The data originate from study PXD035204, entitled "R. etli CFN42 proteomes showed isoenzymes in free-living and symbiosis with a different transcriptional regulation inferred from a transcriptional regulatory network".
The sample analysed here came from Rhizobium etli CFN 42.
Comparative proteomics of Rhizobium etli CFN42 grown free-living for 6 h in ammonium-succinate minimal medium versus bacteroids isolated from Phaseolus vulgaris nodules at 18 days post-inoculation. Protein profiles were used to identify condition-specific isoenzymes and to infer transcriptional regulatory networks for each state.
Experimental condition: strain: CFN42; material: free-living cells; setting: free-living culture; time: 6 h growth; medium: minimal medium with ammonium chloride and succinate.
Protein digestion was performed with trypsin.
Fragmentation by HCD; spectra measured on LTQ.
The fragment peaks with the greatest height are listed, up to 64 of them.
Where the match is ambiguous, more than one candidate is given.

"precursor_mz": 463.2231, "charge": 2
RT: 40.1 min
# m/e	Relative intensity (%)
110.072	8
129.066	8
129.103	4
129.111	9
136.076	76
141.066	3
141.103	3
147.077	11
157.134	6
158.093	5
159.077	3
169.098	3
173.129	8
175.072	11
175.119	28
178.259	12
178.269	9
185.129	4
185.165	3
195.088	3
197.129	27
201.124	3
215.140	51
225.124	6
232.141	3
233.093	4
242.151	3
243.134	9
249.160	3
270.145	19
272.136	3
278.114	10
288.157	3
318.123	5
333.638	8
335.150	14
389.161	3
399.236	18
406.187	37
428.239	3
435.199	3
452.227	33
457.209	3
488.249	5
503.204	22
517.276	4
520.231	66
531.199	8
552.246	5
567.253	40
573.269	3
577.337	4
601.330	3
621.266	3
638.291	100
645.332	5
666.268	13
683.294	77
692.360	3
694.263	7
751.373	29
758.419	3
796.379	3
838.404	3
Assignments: y5 at 638.291 | Imm-Y at 136.076 | y4 at 567.253 | y3 at 452.227 | y6 at 751.373 | y1 at 175.119 | b3-H2O at 270.145 | b2 at 175.072 | a2 at 147.077 | int. YN at 278.114 | int. SI-CO at 173.129 | int. IA-CO at 157.134 | y1-NH3 at 158.093 | int. IA at 185.129 | y2-NH3 at 272.136 | y3-NH3 at 435.199 | b3 at 288.157 | y7 at 838.404 | int. SI at 201.124 | y5-NH3 at 621.266
Sequence: SSIADYNR
Estimated confidence: 0.99
Molecular formula: C38H60N12O15
Calculated mass: 924.4301 Da
Share of listed intensity explained: 45%
Cleavages seen: 6 of 7
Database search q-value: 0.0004
Source protein: Tryptophan 2-monooxygenase (RHE_PE00403, Q2K143)
Residues: 163-170
Observed mass: 924.432 Da
Further peaks fit a co-eluting peptide: ELYNAC[Carbamidomethyl]R (2+), giving b2 at 243.134 | y2 at 335.150 | y3 at 406.187 | y4 at 520.231 | y5 at 683.294 | y6 at 796.379